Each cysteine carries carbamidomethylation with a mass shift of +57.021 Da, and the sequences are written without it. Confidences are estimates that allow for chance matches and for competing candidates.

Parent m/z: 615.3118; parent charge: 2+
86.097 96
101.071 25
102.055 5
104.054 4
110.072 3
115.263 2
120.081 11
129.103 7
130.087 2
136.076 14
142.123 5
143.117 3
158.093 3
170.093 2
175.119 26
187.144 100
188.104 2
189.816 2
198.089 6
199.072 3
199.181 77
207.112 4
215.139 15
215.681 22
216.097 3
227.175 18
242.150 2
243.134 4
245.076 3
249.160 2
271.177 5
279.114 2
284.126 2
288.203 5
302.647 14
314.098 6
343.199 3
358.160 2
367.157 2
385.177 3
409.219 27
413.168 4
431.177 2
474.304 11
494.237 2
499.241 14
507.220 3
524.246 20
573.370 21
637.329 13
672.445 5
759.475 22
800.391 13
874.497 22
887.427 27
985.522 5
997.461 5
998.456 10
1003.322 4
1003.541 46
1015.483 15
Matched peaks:
175.12  y1 +R
409.22  y3 +SF
524.25  y4 +D
637.33  y5 +I
800.39  y6 +Y
887.43  y7 +S
1015.48  y8 +Q
215.14  b2 +TI
343.20  b3 +Q
158.09  y1-NH3
507.22  y4-NH3
998.46  y8-NH3
499.24  y8-H2O^2+
187.14  a2
188.10  internal QS-CO
198.09  internal QS-H2O
216.10  internal QS
242.15  internal IQ
86.10  L/I immonium
101.07  Q immonium
120.08  F immonium
136.08  Y immonium
Putative IDs: {"TIQSYIDSFR": "secure"}
PTMs: none; Theoretical neutral mass: 1228.6088 Da; Precursor error: +0.2 ppm; Bond coverage: 7 of 9; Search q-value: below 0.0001; Protein match: Aspartate--tRNA ligase, cytoplasmic (EmuJ_000777100, A0A068YAA8); Order not shown by the fragments: T1-I2, S8-F9
Looks chimeric with: LIEDSVVSVLR [z=2] - b2 227.18, y2 288.20, y4 474.30, y5 573.37, y7 759.48, y8 874.50, y9 1003.54

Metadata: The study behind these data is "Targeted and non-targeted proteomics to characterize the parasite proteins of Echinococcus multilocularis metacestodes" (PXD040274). The biological material was derived from Echinococcus multilocularis. Sample conditions: material: metacestode vesicle tissue; method: nanoLC C18, Q Exactive, data-dependent label-free. Protease used: trypsin. Fragmentation: HCD.